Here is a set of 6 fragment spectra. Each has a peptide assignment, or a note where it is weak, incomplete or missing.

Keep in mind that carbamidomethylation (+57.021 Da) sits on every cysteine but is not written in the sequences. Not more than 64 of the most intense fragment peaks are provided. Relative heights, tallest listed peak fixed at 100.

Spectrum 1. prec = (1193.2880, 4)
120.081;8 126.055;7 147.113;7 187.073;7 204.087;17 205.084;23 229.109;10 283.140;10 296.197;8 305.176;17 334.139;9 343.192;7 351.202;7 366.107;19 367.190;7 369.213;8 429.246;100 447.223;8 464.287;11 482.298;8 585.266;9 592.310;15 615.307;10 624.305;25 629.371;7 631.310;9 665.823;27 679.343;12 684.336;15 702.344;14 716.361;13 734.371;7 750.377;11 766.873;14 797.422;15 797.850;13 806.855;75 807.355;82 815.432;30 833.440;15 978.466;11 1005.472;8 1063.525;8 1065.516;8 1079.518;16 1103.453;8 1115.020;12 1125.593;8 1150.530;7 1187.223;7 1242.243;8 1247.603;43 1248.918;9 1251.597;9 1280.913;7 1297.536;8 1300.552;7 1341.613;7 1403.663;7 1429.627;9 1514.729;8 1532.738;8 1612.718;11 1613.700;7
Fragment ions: no assignments
First choice: none found

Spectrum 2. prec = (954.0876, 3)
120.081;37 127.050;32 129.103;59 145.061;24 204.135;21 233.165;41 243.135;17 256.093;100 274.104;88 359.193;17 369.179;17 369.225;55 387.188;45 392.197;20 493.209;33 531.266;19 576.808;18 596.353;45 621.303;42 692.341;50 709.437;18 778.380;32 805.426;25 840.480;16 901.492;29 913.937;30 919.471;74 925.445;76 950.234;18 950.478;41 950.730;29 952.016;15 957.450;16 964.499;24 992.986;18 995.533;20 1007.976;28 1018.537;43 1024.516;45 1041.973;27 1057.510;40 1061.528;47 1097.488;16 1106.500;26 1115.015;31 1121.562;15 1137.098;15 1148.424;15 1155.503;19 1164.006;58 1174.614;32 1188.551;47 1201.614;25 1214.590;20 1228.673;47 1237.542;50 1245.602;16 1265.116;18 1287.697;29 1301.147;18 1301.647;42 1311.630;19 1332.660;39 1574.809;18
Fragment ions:
imm F: 120.081
b2-H2O: 127.050
y1-H2O: 129.103
b2: 145.061
int. EL: 243.135
b3-H2O: 256.093
b3: 274.104
a4: 359.193
b4-H2O: 369.179
b4: 387.188
y3: 392.197
y5: 621.303
y6: 692.341
y7: 805.426
y8: 919.471
y18-H3PO4^2: 992.986
y9: 1018.537
y18^2: 1041.973
y19-H3PO4^2: 1057.510
y19-H2O^2: 1097.488
y19^2: 1106.500
y20-H3PO4^2: 1115.015
y20-NH3^2: 1155.503
y20^2: 1164.006
y21-H3PO4^2: 1188.551
y11: 1228.673
y21^2: 1237.542
First choice: GSELFDESNSDHFS(ph)PIVNLATQNMK (90%); or GSELFDESNS(ph)DHFSPIVNLATQNMK (5%)
The doubt is over which residue is modified.
Monoisotopic mass: 2859.2423 Da

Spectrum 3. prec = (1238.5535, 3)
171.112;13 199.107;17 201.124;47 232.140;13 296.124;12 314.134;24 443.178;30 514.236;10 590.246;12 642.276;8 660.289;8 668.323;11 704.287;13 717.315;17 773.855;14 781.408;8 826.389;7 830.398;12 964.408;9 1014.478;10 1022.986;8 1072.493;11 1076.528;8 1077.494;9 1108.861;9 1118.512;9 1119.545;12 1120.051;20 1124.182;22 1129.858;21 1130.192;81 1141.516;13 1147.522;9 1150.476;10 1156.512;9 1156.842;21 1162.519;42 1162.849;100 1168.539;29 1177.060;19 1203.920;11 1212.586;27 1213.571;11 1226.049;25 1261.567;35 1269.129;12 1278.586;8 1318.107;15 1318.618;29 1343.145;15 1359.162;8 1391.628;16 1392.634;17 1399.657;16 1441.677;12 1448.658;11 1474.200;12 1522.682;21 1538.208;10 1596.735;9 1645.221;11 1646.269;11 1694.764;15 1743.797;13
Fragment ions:
a2: 201.124
y2: 232.140
int. PTD-H2O: 296.124
int. PTD: 314.134
int. PTDE: 443.178
y9^2: 514.236
int. PTDEF: 590.246
y5: 642.276
y11^2: 660.289
y12-H3PO4^2: 668.323
int. PTDEFN: 704.287
y12^2: 717.315
y13^2: 773.855
y14-H3PO4^2: 781.408
y7: 826.389
y14^2: 830.398
y19-H3PO4^2: 1119.545
y19-H3PO4^2 M+1: 1120.051
y29^3: 1162.519
y29^3 M+1: 1162.849
y19^2: 1168.539
y20-H3PO4^2: 1177.060
y21-H3PO4^2: 1212.586
y20^2: 1226.049
y21^2: 1261.567
y22-H3PO4^2: 1269.129
y22^2: 1318.107
y22^2 M+1: 1318.618
y23^2: 1391.628
y24-H3PO4^2: 1399.657
y24^2: 1448.658
y28^2: 1694.764
First choice: DIPTDEFNM(ox)LADYEQQQLLNEYSNALSRS(ph)GR (60%); or DIPTDEFNM(ox)LADYEQQQLLNEYSNALS(ph)RSGR (35%)
The doubt is over which residue is modified.

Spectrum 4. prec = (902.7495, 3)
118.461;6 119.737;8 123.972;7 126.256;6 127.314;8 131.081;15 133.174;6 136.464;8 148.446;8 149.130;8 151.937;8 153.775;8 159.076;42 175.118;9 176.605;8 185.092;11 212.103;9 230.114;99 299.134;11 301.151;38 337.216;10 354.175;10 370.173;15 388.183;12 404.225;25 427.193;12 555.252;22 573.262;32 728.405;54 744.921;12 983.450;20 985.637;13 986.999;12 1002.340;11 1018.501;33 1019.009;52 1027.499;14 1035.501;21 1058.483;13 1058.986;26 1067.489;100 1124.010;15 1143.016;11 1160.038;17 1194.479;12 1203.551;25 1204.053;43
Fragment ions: no assignments
First choice: no confident match

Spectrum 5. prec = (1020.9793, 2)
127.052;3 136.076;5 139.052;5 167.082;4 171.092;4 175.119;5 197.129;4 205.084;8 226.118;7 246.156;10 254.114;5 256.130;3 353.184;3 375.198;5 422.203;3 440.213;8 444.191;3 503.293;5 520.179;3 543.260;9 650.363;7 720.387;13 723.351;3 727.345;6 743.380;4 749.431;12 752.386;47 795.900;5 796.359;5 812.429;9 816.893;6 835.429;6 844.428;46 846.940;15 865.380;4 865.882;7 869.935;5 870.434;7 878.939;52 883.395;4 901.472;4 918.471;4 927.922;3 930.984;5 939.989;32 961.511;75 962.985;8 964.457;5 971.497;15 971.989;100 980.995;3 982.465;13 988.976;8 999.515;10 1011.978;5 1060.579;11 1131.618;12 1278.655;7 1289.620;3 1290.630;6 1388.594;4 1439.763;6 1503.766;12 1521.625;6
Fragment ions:
y1: 175.119
int. VP: 197.129
int. PQ: 226.118
y2: 246.156
b3-H3PO4: 256.130
b4-H3PO4: 353.184
y3: 375.198
b5-H3PO4: 440.213
int. PQM(ox)A: 444.191
y4: 503.293
b5-H2O: 520.179
int. PQM(ox)AV: 543.260
y5: 650.363
y13-CH4SO^2: 720.387
y13-H2O^2: 743.380
y6: 749.431
y13^2: 752.386
y14^2: 795.900
y15-CH4SO^2: 812.429
y15-H2O^2: 835.429
y15^2: 844.428
y16-H3PO4^2: 878.939
b9-H3PO4: 883.395
y16^2: 927.922
y8: 961.511
precursor-H3PO4^2: 971.989
b10-H3PO4: 982.465
precursor-CH4SO^2: 988.976
precursor-H2O^2: 1011.978
y9: 1060.579
y10: 1131.618
y11: 1278.655
y13-CH4SO: 1439.763
y13: 1503.766
b14-NH3: 1521.625
First choice: SVS(ph)PSPQM(ox)AVPDVFKEAR (95%)
Monoisotopic mass: 2039.9387 Da

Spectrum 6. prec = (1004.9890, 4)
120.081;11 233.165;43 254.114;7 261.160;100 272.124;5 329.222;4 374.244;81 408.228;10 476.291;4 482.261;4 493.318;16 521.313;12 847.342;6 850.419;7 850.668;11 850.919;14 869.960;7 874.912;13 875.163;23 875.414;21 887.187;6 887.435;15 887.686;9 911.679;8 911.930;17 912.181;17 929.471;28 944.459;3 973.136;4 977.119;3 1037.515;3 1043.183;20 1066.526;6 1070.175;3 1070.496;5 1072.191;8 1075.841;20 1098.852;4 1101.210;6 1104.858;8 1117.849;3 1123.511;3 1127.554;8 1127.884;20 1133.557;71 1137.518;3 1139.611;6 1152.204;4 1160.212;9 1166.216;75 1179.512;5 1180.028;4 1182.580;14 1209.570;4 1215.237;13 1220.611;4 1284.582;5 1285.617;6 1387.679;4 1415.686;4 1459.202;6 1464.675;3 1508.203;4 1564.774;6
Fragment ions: no assignments
First choice: not identified

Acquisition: This one is from Arabidopsis thaliana. Acquisition instrument: Orbitrap Fusion Lumos.